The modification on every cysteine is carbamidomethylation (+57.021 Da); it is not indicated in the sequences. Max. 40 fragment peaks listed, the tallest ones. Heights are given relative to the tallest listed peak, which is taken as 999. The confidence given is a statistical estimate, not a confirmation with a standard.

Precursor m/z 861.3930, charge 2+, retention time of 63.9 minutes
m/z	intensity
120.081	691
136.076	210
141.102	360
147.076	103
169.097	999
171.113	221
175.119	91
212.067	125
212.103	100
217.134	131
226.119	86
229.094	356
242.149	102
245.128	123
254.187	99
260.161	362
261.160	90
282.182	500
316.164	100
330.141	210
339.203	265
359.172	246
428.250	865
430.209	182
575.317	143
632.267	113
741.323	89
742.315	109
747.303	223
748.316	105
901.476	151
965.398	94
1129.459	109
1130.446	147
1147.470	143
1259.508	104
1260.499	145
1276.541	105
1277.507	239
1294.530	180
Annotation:
- 147.076: y2 +GA
- 260.161: y3 +L
- 428.250: y5 +PA
- 575.317: y6 +F
- 229.094: b2 +NN
- 330.141: b3 +T
- 1147.470: b11
- 1294.530: b12 +F
- 242.149: y3-H2O
- 212.067: b2-NH3
- 741.323: b7-H2O
- 742.315: b7-NH3
- 1129.459: b11-H2O
- 1130.446: b11-NH3
- 1276.541: b12-H2O
- 1277.507: b12-NH3
- 141.102: internal PA-CO
- 169.097: internal PA
- 171.113: internal LG
- 217.134: internal PF-CO
- 245.128: internal PF
- 282.182: internal PAL
- 316.164: internal AFP
- 339.203: internal PALG
- 359.172: internal PFN
- 430.209: internal PFNA
- 632.267: internal PFNASD
- 120.081: F immonium
Sequences that fit:
  NNTPFNASDDAFPALGA [fairly high, 90%]
Chemical formula: C75H108N20O27
Calculated mass: 1720.7693 Da
Precursor mass error: +1.3 ppm
Backbone bonds with an ion: 6 of 16
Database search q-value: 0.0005
Neutral mass: 1720.771 Da
Peptide ends: one end was not made by the enzyme
Residues the ladder does not order: P4-A11, P13-A14, G16-A17

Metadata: The enzyme used for digestion was trypsin. Fragmentation was carried out by HCD.